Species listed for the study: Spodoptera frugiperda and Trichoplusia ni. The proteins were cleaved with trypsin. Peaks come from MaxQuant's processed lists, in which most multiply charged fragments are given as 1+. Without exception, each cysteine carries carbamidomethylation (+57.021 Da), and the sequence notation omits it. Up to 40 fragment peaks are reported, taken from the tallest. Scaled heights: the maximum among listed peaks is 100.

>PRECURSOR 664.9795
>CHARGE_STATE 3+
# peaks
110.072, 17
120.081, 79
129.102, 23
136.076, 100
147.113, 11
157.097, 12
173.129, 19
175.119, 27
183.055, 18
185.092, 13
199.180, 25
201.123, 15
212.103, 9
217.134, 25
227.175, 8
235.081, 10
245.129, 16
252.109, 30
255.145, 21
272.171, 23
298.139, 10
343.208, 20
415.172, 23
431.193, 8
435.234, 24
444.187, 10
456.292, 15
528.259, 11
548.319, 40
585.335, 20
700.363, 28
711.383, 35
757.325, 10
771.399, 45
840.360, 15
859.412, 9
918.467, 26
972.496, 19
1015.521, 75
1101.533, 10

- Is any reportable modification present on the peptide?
  Modifications to report: none.

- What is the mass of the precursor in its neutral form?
  Applying (m/z − 1.00728) × 3 yields 1991.917 Da.

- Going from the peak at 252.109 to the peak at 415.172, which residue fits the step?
  They sit 163.063 apart, and that matches tyrosine (Y) (residue mass 163.063).

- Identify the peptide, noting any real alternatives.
  NHYLNDTYNFYLYPR [0.99]

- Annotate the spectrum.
  136.08: Y immonium
120.08: F immonium
548.32: y4
711.38: y5
252.11: b2
175.12: y1
435.23: y3
415.17: b3
272.17: y2
255.15: y2-NH3
972.50: y7
110.07: H immonium
840.36: b7-H2O
528.26: b4
757.33: b6
235.08: b2-NH3

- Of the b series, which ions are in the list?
  b2, b3, b4 and b6.

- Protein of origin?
  Poly(A)-specific ribonuclease PARN isoform X1 (LOC118264646, A0A9R0E7Q0, Spodoptera frugiperda), residues 77 to 91 (other genes whose proteins hold it: 1).

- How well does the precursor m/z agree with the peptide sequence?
  Error 0.0 ppm vs. calculated m/z 664.9795.

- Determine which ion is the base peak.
  Identity of m/z 136.076: Y immonium - the immonium ion of tyrosine.